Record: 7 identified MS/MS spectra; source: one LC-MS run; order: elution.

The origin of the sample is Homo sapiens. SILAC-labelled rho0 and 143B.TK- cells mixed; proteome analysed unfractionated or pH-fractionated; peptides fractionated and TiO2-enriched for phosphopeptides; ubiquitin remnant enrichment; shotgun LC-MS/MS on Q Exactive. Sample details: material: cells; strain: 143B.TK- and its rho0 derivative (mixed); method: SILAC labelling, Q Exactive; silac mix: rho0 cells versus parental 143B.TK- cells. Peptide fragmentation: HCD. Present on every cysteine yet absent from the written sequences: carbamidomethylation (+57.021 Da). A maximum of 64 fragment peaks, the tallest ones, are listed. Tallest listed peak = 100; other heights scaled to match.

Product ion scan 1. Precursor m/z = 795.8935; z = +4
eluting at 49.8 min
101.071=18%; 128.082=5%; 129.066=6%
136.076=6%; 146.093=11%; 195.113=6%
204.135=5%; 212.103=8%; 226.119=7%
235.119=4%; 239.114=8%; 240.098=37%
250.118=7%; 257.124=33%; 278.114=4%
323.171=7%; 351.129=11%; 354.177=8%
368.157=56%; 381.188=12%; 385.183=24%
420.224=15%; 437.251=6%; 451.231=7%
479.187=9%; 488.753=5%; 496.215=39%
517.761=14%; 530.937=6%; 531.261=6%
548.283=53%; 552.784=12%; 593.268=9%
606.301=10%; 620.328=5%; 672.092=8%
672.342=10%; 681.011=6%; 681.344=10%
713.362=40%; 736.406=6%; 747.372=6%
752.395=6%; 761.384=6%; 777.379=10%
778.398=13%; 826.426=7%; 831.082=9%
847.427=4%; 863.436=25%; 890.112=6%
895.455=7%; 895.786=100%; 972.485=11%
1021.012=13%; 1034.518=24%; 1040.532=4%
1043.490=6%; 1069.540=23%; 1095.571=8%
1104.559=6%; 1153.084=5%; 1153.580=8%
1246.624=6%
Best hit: (-17.03)-QQQQPQPQPPPQPQPTSPQPQFKNFSGR - very likely, 90%
Mods: cyclisation to pyroglutamate on the N-terminus; Elemental formula: C141H210N42O43; Calculated monoisotopic mass: 3179.5537 Da
Peak annotations: imm Q (101.071), PP internal (195.113), a(2) (212.103), QP internal (226.119), b(2) (240.098), QQ internal (257.124), PQP internal (323.171), b(3)-NH3 (351.129), QQP internal (354.177), b(3) (368.157), QQQ internal (385.183), PQPP internal (420.224), QPQP internal (451.231), b(4)-NH3 (479.187), b(4) (496.215), y(14)³⁺ (530.937), PQPQP internal (548.283), b(5) (593.268), y(18)³⁺ (681.011), y(18)³⁺ M+1 (681.344), y(19)³⁺ (713.362), y(13)²⁺ (747.372), y(23)³⁺ (863.436), y(24)³⁺ (895.786), y(17)²⁺ (972.485), y(18)²⁺ (1021.012), b(9) (1043.490), y(19)²⁺ (1069.540)

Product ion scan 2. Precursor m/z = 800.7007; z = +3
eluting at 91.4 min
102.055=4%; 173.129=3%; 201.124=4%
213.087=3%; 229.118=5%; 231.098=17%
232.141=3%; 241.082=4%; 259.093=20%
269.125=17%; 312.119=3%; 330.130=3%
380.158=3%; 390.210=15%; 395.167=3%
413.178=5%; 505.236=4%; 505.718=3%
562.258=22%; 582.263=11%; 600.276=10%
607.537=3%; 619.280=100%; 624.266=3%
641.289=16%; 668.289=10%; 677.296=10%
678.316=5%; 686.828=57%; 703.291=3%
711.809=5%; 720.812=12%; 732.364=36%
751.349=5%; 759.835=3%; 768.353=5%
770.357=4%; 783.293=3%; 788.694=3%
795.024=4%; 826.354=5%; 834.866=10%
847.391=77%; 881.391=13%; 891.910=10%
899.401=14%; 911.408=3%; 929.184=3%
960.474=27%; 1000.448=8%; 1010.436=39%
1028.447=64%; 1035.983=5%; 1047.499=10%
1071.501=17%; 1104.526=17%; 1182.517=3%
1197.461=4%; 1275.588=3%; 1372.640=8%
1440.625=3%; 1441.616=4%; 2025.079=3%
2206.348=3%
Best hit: EEAGGRPAMEPGNGSLDLGGDSAGR - near certain, 99%
Mods: none; Elemental formula: C95H154N32O39S; Calculated monoisotopic mass: 2399.0772 Da; From protein: Heterogeneous nuclear ribonucleoprotein U (HNRNPU, Q00839); Protein's organism: Homo sapiens
Peak annotations: a(1) (102.055), SL-CO internal (173.129), SL internal (201.124), LD internal (229.118), a(2) (231.098), y(2) (232.141), b(2)-H2O (241.082), b(2) (259.093), PGN internal (269.125), b(3)-H2O (312.119), b(3) (330.130), y(4) (390.210), PGNGS internal (413.178), y(5) (505.236), b(10)-H2O²⁺ (505.718), y(6) (562.258), b(6)-H2O (582.263), b(6) (600.276), y(7) (619.280), b(14)-H2O²⁺ (668.289), b(14)²⁺ (677.296), y(15)-NH3²⁺ (678.316), y(15)²⁺ (686.828), b(15)-H2O²⁺ (711.809), b(15)²⁺ (720.812), y(8) (732.364), y(16)²⁺ (751.349), precursor-NH3³⁺ (795.024), b(17)-NH3²⁺ (826.354), b(17)²⁺ (834.866), y(9) (847.391), b(9)-H2O (881.391), y(19)-H2O²⁺ (891.910), b(9) (899.401), b(19)-NH3²⁺ (911.408), y(10) (960.474), a(10) (1000.448), b(10)-H2O (1010.436), b(10) (1028.447), y(22)²⁺ (1035.983), y(11) (1047.499), y(23)²⁺ (1071.501), y(12) (1104.526), b(12) (1182.517), y(14) (1275.588), y(15) (1372.640), b(15) (1440.625), b(15) M+1 (1441.616)

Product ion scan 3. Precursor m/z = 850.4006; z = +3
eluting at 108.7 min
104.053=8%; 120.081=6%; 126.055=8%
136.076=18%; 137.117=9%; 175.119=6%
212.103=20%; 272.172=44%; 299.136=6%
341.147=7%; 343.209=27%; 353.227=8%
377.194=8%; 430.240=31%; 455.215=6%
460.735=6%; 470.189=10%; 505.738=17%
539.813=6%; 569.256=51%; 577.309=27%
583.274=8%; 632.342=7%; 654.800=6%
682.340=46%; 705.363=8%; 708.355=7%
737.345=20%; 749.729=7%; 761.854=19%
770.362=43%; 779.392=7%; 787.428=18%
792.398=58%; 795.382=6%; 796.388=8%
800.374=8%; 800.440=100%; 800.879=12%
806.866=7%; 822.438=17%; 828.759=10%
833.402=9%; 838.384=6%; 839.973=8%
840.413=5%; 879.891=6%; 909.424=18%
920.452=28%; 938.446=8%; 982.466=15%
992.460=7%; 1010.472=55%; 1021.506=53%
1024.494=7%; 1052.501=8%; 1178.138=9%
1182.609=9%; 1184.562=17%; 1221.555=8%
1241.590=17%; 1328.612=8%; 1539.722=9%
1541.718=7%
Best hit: GYRPSFSNTPNSGYTQSQFSAPR - near certain, 99%
Mods: none; Elemental formula: C111H161N33O37; Calculated monoisotopic mass: 2548.1731 Da; From protein: Caprin-1 (CAPRIN1, Q14444); Protein's organism: Homo sapiens
Peak annotations: imm F (120.081), imm Y (136.076), y(1) (175.119), PN internal (212.103), y(2) (272.172), PNS internal (299.136), y(3) (343.209), b(3) (377.194), y(4) (430.240), b(8)²⁺ (455.215), y(8)²⁺ (460.735), b(9)²⁺ (505.738), y(5) (577.309), b(12)²⁺ (654.800), y(6) (705.363), b(6) (708.355), y(14)-NH3²⁺ (761.854), y(14)²⁺ (770.362), y(7) (792.398), b(7) (795.382), b(15)-NH3²⁺ (806.866), b(8) (909.424), y(8) (920.452), b(9)-H2O (992.460), b(9) (1010.472), y(9) (1021.506), y(10) (1184.562), b(11) (1221.555), y(11) (1241.590), y(12) (1328.612), y(14) (1539.722)

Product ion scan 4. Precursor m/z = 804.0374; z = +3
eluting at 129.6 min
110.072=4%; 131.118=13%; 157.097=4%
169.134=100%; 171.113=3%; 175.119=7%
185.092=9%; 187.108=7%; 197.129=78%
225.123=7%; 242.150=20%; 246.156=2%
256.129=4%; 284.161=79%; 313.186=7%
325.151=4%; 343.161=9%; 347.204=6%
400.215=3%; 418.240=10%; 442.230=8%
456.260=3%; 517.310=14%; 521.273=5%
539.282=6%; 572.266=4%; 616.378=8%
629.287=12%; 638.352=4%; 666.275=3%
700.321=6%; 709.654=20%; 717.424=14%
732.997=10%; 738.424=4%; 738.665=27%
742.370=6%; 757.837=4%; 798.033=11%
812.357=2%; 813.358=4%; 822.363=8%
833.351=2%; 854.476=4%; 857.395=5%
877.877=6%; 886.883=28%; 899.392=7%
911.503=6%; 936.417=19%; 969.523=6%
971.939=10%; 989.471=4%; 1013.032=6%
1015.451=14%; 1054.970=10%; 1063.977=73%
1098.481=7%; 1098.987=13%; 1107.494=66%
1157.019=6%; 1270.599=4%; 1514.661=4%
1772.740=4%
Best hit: PVSPSAVEEDEDEDGHTVVATAR - near certain, 99%
Mods: none; Elemental formula: C99H156N28O42; Calculated monoisotopic mass: 2409.0932 Da; From protein: Tight junction protein 1 (TJP1, Q07157); Protein's organism: Homo sapiens
Peak annotations: imm H (110.072), SP-CO internal (157.097), a(2) (169.134), AV internal (171.113), y(1) (175.119), SP internal (185.092), VS internal (187.108), b(2) (197.129), y(2) (246.156), PSA internal (256.129), b(3) (284.161), SPSA internal (343.161), y(3) (347.204), y(4) (418.240), y(9)²⁺ (456.260), y(5) (517.310), b(6)-H2O (521.273), b(6) (539.282), y(6) (616.378), b(7) (638.352), y(13)²⁺ (700.321), y(20)³⁺ (709.654), y(7) (717.424), y(21)³⁺ (738.665), y(14)²⁺ (757.837), precursor-H2O³⁺ (798.033), y(15)-H2O²⁺ (813.358), y(15)²⁺ (822.363), y(8) (854.476), y(16)-H2O²⁺ (877.877), y(16)²⁺ (886.883), y(9) (911.503), y(17)²⁺ (936.417), y(18)²⁺ (971.939), y(19)²⁺ (1015.451), y(20)-H2O²⁺ (1054.970), y(20)²⁺ (1063.977), y(21)-H2O²⁺ (1098.481), y(21)-NH3²⁺ (1098.987), y(21)²⁺ (1107.494), y(22)²⁺ (1157.019), y(12) (1270.599), y(14) (1514.661), y(16) (1772.740)

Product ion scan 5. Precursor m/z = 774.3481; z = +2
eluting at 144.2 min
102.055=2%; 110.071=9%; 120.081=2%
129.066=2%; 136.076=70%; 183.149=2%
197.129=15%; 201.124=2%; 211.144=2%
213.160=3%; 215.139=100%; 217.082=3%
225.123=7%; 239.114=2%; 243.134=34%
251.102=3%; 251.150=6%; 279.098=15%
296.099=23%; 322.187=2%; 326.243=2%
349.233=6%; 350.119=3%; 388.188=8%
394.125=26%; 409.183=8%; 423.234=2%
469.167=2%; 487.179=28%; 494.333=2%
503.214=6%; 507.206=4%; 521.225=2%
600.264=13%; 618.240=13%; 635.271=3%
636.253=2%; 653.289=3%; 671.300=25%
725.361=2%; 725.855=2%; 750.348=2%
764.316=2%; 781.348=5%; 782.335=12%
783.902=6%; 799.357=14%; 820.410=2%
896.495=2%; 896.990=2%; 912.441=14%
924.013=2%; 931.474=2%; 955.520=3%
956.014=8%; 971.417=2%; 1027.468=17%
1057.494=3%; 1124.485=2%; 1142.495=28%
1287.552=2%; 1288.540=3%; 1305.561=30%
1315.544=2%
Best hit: EIYDDLQALHTDD - near certain, 99%
Mods: none; Elemental formula: C66H98N16O27; Calculated monoisotopic mass: 1546.6787 Da; From protein: U3 small nucleolar RNA-associated protein 6 homolog (UTP6, Q9NYH9); Protein's organism: Homo sapiens
Peak annotations: a(1) (102.055), imm H (110.071), imm Y (136.076), a(2) (215.139), TD internal (217.082), b(2)-H2O (225.123), HT internal (239.114), b(2) (243.134), YD-CO internal (251.102), LH internal (251.150), YD internal (279.098), ALH internal (322.187), y(3) (350.119), b(3)-H2O (388.188), YDD internal (394.125), ALHT internal (423.234), y(4)-H2O (469.167), y(4) (487.179), b(4)-H2O (503.214), IYDD internal (507.206), b(4) (521.225), y(5) (600.264), b(5)-H2O (618.240), b(5) (636.253), y(11)²⁺ (653.289), y(6) (671.300), y(7)-H2O (781.348), y(7)-NH3 (782.335), y(7) (799.357), y(8) (912.441), y(9) (1027.468), y(10)-H2O (1124.485), y(10) (1142.495), y(11)-H2O (1287.552), y(11)-NH3 (1288.540), y(11) (1305.561)

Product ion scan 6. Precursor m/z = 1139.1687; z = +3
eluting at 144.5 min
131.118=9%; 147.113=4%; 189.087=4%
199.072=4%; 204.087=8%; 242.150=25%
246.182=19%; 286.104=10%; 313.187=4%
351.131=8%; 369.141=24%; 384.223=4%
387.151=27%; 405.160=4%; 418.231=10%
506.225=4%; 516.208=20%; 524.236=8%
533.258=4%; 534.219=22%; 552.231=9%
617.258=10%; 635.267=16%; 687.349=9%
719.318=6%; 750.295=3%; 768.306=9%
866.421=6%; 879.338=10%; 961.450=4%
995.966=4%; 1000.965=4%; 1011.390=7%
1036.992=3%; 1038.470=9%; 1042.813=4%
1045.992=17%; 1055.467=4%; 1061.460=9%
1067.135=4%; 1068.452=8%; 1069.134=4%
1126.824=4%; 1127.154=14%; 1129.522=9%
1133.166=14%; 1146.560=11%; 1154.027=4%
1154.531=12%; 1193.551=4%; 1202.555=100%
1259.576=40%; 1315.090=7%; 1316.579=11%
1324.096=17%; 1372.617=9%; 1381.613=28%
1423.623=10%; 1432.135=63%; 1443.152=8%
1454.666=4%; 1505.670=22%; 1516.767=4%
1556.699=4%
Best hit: ESSTFTDENPSETEESEAAGGIGKLEGEDGDVK selected as M+1 - very likely, 90%
Mods: none; Elemental formula: C139H216N36O64; Calculated monoisotopic mass: 3413.4754 Da
Peak annotations: y(1) (147.113), a(2) (189.087), b(2)-H2O (199.072), y(2) (246.182), b(3)-H2O (286.104), b(4)-H2O (387.151), b(4) (405.160), y(4) (418.231), a(5) (524.236), y(5) (533.258), b(5)-H2O (534.219), b(5) (552.231), b(6)-H2O (635.267), y(14)²⁺ (687.349), y(7) (719.318), b(7)-H2O (750.295), b(7) (768.306), y(18)²⁺ (866.421), b(8)-H2O (879.338), y(9) (961.450), b(9) (1011.390), y(21)-H2O²⁺ (1036.992), y(21)²⁺ (1045.992), precursor-NH3³⁺ (1133.166), y(11) (1146.560), y(23)²⁺ (1154.027), y(23)²⁺ M+1 (1154.531), y(24)-H2O²⁺ (1193.551), y(24)²⁺ (1202.555), y(25)²⁺ (1259.576), y(26)-H2O²⁺ (1315.090), y(26)²⁺ (1324.096), y(27)-H2O²⁺ (1372.617), y(27)²⁺ (1381.613), y(28)-NH3²⁺ (1423.623), y(28)²⁺ (1432.135), y(29)²⁺ (1505.670)

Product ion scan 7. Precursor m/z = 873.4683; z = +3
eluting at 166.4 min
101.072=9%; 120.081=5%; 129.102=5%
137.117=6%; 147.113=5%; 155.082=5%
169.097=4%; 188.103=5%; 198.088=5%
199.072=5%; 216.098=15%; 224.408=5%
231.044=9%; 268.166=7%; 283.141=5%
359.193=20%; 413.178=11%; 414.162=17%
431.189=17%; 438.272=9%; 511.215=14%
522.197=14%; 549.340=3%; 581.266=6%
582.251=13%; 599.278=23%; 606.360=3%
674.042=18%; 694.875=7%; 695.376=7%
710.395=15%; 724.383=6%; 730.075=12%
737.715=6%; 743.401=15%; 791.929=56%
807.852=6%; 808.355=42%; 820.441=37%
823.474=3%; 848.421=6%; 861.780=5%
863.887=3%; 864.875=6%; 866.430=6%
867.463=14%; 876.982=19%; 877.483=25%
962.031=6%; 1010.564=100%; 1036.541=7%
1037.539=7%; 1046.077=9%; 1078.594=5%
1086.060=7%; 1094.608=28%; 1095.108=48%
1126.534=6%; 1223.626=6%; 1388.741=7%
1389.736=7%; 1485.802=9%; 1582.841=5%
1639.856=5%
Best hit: QSTNPAPGILGPPPPSFHLGGPAVGPR - very likely, 90%
Mods: none; Elemental formula: C119H184N34O33; Calculated monoisotopic mass: 2617.3765 Da; From protein: Matrin-3 (MATR3, P43243); Protein's organism: Homo sapiens
Peak annotations: a(1) (101.072), imm F (120.081), PG internal (155.082), PA internal (169.097), a(2) (188.103), b(2)-H2O (198.088), b(2)-NH3 (199.072), b(2) (216.098), PGI internal (268.166), NPA internal (283.141), b(4)-H2O (413.178), b(4)-NH3 (414.162), b(4) (431.189), PGILG internal (438.272), b(5)-NH3 (511.215), PAPGIL internal (549.340), b(6)-H2O (581.266), b(6)-NH3 (582.251), b(6) (599.278), y(14)²⁺ (694.875), y(14)²⁺ M+1 (695.376), y(8) (710.395), y(15)²⁺ (743.401), y(16)²⁺ (791.929), y(17)²⁺ (820.441), y(9) (823.474), b(9)-H2O (848.421), b(9) (866.430), precursor-H2O³⁺ (867.463), y(18)²⁺ (876.982), y(18)²⁺ M+1 (877.483), y(20)²⁺ (962.031), y(21)²⁺ (1010.564), b(11) (1036.541), b(11) M+1 (1037.539), y(22)²⁺ (1046.077), y(23)²⁺ (1094.608), y(23)²⁺ M+1 (1095.108), y(14) (1388.741), y(14) M+1 (1389.736), y(15) (1485.802), y(16) (1582.841), y(17) (1639.856)